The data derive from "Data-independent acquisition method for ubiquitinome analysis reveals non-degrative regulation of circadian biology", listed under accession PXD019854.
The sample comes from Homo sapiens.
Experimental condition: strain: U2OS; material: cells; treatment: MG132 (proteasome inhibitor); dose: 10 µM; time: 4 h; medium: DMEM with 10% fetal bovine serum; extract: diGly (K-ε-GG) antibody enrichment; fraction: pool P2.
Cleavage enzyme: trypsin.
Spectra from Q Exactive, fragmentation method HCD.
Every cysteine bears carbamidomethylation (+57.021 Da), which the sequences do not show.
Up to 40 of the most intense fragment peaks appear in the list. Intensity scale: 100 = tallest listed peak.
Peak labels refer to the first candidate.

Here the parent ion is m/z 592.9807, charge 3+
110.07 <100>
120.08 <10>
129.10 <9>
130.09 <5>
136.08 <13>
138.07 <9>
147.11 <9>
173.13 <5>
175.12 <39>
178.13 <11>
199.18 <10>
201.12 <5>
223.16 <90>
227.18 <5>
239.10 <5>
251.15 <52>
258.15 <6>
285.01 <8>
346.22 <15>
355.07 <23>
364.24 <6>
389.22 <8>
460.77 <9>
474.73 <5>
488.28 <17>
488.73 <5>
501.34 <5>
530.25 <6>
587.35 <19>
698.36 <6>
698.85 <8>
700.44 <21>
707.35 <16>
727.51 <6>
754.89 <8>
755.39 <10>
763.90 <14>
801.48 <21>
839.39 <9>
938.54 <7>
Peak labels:
mz,ion
175.12,y1 +R
389.22,y3 +VD
488.28,y4 +V
587.35,y5 +V
700.44,y6 +L
801.48,y7 +T
938.54,y8 +H
707.35,y13^2
763.90,y14^2 +I
251.15,b2 +HI
364.24,b3 +I
839.39,b8
488.73,b9^2 +H
460.77,y8-H2O^2
698.36,y13-H2O^2
754.89,y14-H2O^2
346.22,b3-H2O
530.25,b10-H2O^2
223.16,a2
173.13,internal IS-CO
199.18,internal II-CO
201.12,internal IS
227.18,internal II
258.15,internal ISG
110.07,imm(H)
755.39,y14-H2O^2 M+1
Rank 1: HIISGSEDHTLVVVDR
Chance of being right: 0.99
Alternative assignments: nothing close
Formula: C76H125N23O26
Bonds covered: 9 of 15
Source protein: F-box/WD repeat-containing protein 9 (FBXW9, Q5XUX1)
Residues: 319-334
Organism: Homo sapiens